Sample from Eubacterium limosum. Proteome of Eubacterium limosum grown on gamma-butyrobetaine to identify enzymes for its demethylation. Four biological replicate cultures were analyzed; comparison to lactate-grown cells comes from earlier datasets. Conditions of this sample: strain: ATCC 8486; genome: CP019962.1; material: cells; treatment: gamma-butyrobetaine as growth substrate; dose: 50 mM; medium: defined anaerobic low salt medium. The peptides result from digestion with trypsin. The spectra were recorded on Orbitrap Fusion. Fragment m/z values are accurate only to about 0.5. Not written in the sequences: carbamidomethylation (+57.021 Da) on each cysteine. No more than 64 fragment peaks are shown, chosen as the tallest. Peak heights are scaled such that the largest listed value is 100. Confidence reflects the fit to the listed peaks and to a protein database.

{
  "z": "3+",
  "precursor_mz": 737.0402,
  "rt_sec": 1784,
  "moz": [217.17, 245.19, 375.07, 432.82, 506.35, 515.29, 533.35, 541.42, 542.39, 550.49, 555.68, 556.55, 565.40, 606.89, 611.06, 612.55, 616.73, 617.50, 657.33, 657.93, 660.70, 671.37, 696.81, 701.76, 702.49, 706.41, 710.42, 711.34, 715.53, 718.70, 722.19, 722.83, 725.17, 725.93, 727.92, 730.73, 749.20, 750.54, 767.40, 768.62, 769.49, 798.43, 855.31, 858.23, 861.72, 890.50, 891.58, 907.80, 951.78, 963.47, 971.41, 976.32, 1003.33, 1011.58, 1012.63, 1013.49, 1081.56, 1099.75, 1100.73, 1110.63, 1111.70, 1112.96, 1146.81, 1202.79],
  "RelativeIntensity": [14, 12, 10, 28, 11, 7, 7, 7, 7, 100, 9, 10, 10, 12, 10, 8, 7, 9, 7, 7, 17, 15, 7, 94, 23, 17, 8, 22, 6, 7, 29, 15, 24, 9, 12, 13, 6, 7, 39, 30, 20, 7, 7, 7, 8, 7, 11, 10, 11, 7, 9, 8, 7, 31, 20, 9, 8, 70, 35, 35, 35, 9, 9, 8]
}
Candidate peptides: {"HEQTDGVPFVPFSGVHAGSLK": "99%"}
Mods: none | Mass error: +1.1 ppm | Share of listed intensity explained: 39% | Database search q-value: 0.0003 | Protein's organism: Eubacterium limosum
Fragment matches: 432.82 b8^2+, 506.35 b9^2+, 541.42 y11-H2O^2+, 550.49 y11^2+, 555.68 b10^2+, 612.55 y6, 722.19 y14^2+, 767.40 b7, 1011.58 b9, 1012.63 b9 isotope, 1099.75 y11, 1100.73 y11 isotope, 1110.63 b10